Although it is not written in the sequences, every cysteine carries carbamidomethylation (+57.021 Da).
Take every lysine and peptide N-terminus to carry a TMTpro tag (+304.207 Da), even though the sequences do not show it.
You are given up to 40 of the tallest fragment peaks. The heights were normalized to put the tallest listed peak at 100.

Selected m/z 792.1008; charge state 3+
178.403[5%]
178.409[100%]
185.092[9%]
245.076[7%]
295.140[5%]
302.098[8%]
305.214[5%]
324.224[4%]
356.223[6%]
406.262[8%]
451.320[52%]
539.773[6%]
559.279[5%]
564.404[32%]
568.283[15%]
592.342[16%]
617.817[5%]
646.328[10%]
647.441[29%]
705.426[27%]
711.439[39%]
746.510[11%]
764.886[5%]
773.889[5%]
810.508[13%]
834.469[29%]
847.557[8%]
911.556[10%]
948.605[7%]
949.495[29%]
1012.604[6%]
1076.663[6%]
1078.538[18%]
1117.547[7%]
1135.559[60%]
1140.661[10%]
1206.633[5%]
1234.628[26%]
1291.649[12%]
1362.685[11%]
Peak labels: {"451.320": "y1", "564.404": "y2", "711.439": "y3", "356.223": "y3^2+", "810.508": "y4", "911.556": "y5", "1012.604": "y6", "1140.661": "y8", "406.262": "b1", "592.342": "b2", "705.426": "b3", "834.469": "b4", "949.495": "b5", "1078.538": "b6", "1135.559": "b7", "1234.628": "b8", "1291.649": "b9", "1362.685": "b10", "647.441": "y3-CH4SO", "324.224": "y3-CH4SO^2+", "746.510": "y4-CH4SO", "847.557": "y5-CH4SO", "948.605": "y6-CH4SO", "1076.663": "y8-CH4SO", "1117.547": "b7-H2O", "1206.633": "a8", "245.076": "internal ED", "302.098": "internal DEG", "305.214": "whole tag"}
Assignment: TWLEDEGVGATTVM[Oxidation]LK
Certainty: 0.99
Theoretical neutral mass: 2373.2747 Da
Intensity explained: 75%
Backbone bonds with an ion: 15 of 15
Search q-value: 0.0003
Species: Homo sapiens
Termini: one end was not made by the enzyme
Residues the ladder does not order: none

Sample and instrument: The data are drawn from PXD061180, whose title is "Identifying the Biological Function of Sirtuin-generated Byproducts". Source organism: Homo sapiens. Sample details: strain: HCT116; material: cell lysate; extract: soluble fraction after 48-58 °C heat gradient; multiplexed treatments: water control, O-acetyl-ADP-ribose, ADP-ribose, nicotinamide, NAD, AMP (1 mM each). Protease for the digest: trypsin. Instrument: Orbitrap Fusion Lumos; fragmentation: HCD.